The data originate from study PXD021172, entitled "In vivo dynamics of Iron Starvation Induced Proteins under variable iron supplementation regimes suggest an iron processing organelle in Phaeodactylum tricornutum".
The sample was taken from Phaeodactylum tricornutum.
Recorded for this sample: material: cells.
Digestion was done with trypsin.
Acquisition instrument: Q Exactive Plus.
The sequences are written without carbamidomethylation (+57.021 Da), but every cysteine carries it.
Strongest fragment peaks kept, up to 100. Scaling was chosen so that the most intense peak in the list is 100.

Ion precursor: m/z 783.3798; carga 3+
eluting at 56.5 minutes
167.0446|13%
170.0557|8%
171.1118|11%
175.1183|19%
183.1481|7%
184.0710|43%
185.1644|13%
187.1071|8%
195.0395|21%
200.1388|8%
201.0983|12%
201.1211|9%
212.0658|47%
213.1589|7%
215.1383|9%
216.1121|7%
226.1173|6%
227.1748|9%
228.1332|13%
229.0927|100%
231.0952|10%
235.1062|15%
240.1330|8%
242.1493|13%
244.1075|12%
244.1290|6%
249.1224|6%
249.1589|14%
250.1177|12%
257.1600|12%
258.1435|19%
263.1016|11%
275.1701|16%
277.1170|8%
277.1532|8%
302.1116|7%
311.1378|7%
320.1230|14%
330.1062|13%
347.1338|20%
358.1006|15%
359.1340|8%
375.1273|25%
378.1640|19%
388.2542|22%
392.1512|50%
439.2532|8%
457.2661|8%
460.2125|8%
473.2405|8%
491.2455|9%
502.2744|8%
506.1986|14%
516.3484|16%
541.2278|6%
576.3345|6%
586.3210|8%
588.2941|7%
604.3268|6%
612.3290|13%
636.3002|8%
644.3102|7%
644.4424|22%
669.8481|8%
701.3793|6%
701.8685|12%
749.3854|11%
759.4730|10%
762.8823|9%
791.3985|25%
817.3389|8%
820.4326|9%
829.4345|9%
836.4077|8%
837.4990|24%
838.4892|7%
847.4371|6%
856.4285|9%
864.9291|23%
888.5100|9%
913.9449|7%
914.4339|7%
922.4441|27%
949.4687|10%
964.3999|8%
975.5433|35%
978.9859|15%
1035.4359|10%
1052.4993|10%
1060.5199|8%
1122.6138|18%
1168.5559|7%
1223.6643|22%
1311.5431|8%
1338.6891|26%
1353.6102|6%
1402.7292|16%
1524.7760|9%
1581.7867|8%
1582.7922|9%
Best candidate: NNYLDFGWDTFSEDKKLQK
Estimated confidence: 0.99
Competing matches: none found
Modified residues: none
Theoretical neutral mass: 2347.1121 Da
Precursor error: +2.3 ppm
Share of listed intensity explained: 56%
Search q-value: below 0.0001
Observed mass: 2347.118 Da
Stretches of unproven order: Q18-K19
Peaks accounted for: a_2 201.0983 | b_2-NH3 212.0658 | internal GW-CO 216.1121 | b_2 229.0927 | internal FS 235.1062 | internal LQ 242.1493 | internal GW 244.1075 | internal DK 244.1290 | internal TF 249.1224 | internal YL-CO 249.1589 | y_2-H2O 257.1600 | y_2-NH3 258.1435 | internal DF 263.1016 | y_2 275.1701 | internal YL 277.1532 | internal WD 302.1116 | internal DFG 320.1230 | internal GWD 359.1340 | b_3-NH3 375.1273 | y_3 388.2542 | b_3 392.1512 | internal DFGW 506.1986 | y_4 516.3484 | y_10++ 612.3290 | y_5 644.4424 | y_11++ 669.8481 | y_6 759.4730 | y_12++ 762.8823 | y_13++ 791.3985 | y_14-NH3++ 856.4285 | y_14++ 864.9291 | y_7 888.5100 | y_15++ 922.4441 | y_8 975.5433 | y_16++ 978.9859 | y_17++ 1060.5199 | y_9 1122.6138 | y_10 1223.6643 | y_11 1338.6891 | y_12 1524.7760 | y_13 1581.7867 | y_13 13C 1582.7922